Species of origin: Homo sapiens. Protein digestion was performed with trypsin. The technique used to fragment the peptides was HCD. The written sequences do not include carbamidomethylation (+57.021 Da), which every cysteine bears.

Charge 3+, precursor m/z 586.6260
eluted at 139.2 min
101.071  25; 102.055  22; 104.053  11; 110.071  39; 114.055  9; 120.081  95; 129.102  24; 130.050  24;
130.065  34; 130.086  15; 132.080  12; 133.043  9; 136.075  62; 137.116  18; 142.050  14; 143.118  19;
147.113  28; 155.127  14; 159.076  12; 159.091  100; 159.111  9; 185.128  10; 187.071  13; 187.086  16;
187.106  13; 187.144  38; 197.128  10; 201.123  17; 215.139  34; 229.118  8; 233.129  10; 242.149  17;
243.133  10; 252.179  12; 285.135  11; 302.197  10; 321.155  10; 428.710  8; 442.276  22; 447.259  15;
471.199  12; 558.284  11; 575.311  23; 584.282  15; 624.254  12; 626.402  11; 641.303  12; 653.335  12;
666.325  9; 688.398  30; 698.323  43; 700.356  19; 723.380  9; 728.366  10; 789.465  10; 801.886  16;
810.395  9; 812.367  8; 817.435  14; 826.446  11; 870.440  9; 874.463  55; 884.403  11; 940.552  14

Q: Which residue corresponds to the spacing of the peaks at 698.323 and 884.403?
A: The difference is 186.080, which corresponds to tryptophan (W), residue mass 186.079.

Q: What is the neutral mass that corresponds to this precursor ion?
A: The expression (m/z − 1.00728) × 3 evaluates to 1756.856 Da.

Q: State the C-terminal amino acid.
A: Lysine, i.e. K.

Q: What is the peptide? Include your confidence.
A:
- HFN(+0.98)ALGGWGELQNSVK, probability 99%

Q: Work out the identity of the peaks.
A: Imm-Q 101.071 | Imm-E 102.055 | Imm-H 110.071 | Imm-F 120.081 | y1-H2O 129.102 | y1-NH3 130.086 | y1 147.113 | int(N(+0.98)A-CO) 159.076 | Imm-W 159.091 | int(SV-CO) 159.111 | int(AL) 185.128 | int(N(+0.98)A) 187.071 | int(SV) 187.106 | int(EL-CO) 215.139 | int(LQ) 242.149 | int(EL) 243.133 | b2 285.135 | b6++ 321.155 | y4 447.259 | b4 471.199 | y5-NH3 558.284 | y5 575.311 | b5 584.282 | b6 641.303 | y6 688.398 | b7 698.323 | y14-H2O++ 728.366 | y7 817.435 | y8 874.463 | b8 884.403